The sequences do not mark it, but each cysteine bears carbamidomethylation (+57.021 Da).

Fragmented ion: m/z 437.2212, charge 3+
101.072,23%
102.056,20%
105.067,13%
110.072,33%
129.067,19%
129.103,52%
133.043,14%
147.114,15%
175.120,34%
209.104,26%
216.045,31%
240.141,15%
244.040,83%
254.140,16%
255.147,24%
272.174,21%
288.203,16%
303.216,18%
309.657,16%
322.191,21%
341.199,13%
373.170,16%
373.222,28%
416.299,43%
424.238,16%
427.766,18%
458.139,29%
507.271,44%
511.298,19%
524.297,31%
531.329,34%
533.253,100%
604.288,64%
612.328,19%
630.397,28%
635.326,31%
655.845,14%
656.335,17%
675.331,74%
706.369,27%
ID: AHLNAQAACTPR (confidence 99%)
PTMs: only the fixed ones
Precursor mass error: +4.6 ppm
Backbone bonds with an ion: 9 of 11
Source protein: Nestin (Nes, Q6P5H2)
Order not shown by the fragments: A1-H2, N4-A5
Ion assignments: imm Q = 101.072, imm H = 110.072, imm C(cam) = 133.043, y1 = 175.120, b2 = 209.104, b5(2+) = 254.140, y2-NH3 = 255.147, y2 = 272.174, b6-NH3(2+) = 309.657, b3 = 322.191, y3 = 373.222, b5 = 507.271, y4 = 533.253, y5 = 604.288, b6 = 635.326, y6 = 675.331, b7 = 706.369

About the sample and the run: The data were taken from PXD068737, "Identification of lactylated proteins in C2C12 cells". The sample analysed here came from Mus musculus. The study examines a lactate-responsive subtype of mitochondria-derived vesicles in mouse C2C12 muscle cells. Cells treated with lactate were lysed and lactylated proteins were enriched by immunoprecipitation with an anti-lactyl-lysine antibody and identified by LC-MS/MS. A single immunoprecipitation run is deposited. The sample: strain: C2C12; material: cells; treatment: lactate; dose: 50 mM; extract: anti-lactyl-lysine immunoprecipitation. Protease used: trypsin. The measurements used Orbitrap Exploris 480 as the mass spectrometer and HCD for fragmentation.